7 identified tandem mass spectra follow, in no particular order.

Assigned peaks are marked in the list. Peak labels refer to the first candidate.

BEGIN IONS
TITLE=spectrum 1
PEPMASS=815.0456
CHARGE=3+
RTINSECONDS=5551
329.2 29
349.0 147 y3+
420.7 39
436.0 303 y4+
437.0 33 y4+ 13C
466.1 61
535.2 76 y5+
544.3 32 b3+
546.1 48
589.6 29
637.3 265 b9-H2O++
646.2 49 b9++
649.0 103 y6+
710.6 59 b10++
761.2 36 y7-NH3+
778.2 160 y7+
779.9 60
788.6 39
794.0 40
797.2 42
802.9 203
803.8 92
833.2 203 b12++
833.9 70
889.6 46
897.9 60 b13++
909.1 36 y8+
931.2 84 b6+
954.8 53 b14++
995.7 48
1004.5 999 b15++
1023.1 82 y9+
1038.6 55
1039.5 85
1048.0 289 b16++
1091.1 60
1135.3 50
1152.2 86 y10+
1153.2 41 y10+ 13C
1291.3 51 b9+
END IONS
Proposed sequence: [TMT6plex]-VSQNC[Carbamidomethyl]IC[Carbamidomethyl]SIENMENVSSSR [99%]
Mods: a TMT 6/10/11-plex tag on the N-terminus, carbamidomethylation on C5 and carbamidomethylation on C7; Monoisotopic mass: 2442.1140 Da; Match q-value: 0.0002

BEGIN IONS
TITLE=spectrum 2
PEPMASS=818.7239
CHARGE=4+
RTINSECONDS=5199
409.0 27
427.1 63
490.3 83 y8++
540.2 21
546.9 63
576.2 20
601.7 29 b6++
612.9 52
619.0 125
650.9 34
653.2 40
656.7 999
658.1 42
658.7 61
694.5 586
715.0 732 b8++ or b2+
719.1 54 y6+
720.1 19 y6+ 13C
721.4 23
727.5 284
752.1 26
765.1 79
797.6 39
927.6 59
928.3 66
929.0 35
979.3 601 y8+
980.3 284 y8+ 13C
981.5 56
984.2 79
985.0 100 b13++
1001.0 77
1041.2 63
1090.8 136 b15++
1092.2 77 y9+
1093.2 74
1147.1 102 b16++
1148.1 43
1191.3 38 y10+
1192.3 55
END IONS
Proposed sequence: [TMT6plex]-K[TMT6plex]QEWTAIIPNSQLIVIPYPHNVPR [90%]
Mods: a TMT 6/10/11-plex tag on the N-terminus and a TMT 6/10/11-plex tag on K1; Monoisotopic mass: 3270.8647 Da; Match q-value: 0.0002

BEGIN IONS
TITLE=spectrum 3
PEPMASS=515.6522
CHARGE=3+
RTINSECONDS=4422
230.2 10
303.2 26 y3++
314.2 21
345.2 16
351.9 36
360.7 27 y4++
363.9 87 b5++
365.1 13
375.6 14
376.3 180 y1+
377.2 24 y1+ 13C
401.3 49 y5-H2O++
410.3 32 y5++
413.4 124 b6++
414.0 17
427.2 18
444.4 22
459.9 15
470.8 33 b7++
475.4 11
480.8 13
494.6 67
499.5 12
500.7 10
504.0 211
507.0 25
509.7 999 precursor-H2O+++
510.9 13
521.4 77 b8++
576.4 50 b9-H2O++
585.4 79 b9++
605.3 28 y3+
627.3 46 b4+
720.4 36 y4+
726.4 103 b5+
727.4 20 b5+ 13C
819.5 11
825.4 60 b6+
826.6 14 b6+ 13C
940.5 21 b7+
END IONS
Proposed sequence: [TMT6plex]-ANVIVVDTQK[TMT6plex] [99%]
Mods: a TMT 6/10/11-plex tag on the N-terminus and a TMT 6/10/11-plex tag on K10; Monoisotopic mass: 1543.9339 Da; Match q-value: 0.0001

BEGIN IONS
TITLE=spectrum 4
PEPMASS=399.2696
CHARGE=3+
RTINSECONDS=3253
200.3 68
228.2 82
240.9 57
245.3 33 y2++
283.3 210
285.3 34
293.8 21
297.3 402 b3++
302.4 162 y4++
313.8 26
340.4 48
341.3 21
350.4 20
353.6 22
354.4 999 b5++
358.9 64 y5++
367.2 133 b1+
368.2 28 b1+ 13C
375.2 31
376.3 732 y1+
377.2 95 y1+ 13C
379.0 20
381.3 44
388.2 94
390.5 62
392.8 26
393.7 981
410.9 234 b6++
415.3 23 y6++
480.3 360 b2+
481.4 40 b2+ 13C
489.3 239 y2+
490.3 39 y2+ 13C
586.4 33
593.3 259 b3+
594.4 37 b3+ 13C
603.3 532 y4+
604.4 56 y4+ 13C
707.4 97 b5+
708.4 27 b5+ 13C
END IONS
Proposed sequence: [TMT6plex]-HLIGGIK[TMT6plex] [98%]
Mods: a TMT 6/10/11-plex tag on the N-terminus and a TMT 6/10/11-plex tag on K7; Monoisotopic mass: 1194.7854 Da; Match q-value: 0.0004

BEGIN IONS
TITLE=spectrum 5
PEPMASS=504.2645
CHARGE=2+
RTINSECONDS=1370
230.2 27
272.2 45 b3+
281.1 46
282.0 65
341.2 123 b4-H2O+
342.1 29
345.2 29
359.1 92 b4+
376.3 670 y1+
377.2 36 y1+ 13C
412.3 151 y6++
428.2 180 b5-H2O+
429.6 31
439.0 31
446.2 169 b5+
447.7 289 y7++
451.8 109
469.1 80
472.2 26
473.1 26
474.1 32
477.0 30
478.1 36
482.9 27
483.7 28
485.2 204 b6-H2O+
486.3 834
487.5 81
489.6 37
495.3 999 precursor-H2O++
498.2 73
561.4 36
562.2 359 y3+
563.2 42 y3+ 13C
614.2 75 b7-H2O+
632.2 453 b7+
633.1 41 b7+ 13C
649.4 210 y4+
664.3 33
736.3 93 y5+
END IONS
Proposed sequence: [Acetyl]-AASSSGEK[TMT6plex] [99%]
Mods: acetylation on the N-terminus and a TMT 6/10/11-plex tag on K8; Monoisotopic mass: 1006.5134 Da; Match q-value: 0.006

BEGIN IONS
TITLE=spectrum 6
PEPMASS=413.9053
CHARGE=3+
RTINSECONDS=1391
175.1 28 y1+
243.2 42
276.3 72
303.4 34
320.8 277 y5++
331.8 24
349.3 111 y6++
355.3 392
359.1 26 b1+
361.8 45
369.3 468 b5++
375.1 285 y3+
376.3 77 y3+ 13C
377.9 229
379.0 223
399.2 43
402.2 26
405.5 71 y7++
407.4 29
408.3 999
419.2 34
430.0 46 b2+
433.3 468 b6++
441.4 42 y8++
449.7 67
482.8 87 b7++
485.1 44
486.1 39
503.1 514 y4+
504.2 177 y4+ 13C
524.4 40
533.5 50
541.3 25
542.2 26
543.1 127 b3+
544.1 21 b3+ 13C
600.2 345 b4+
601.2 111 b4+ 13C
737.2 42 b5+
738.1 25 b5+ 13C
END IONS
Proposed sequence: [TMT6plex]-EALGHQVTR [99%]
Mods: a TMT 6/10/11-plex tag on the N-terminus; Monoisotopic mass: 1238.6934 Da; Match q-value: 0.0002

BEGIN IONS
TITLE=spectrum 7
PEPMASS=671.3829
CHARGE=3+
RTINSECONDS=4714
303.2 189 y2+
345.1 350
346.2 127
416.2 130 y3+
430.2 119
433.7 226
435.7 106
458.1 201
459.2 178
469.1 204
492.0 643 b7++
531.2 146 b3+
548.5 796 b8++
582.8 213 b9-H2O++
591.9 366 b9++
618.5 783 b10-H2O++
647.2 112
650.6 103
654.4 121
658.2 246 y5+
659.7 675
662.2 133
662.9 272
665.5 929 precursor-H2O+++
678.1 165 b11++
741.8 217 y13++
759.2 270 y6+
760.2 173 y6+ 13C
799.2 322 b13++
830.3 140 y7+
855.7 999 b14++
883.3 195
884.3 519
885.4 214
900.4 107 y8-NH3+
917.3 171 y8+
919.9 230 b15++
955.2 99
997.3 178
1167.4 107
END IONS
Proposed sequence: [TMT6plex]-SDVPIQLLSATNQIQR [99%]
Mods: a TMT 6/10/11-plex tag on the N-terminus; Monoisotopic mass: 2011.1265 Da; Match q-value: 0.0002

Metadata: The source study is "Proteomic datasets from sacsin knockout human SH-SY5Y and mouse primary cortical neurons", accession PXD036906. The specimen is from Mus musculus. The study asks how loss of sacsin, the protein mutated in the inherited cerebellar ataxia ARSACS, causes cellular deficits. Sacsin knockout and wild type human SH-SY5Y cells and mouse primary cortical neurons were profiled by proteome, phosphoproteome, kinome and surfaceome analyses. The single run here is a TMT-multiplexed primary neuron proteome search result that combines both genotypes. The protease used was trypsin. How were the ions fragmented? By CID. Fragment tolerance: 0.5 m/z.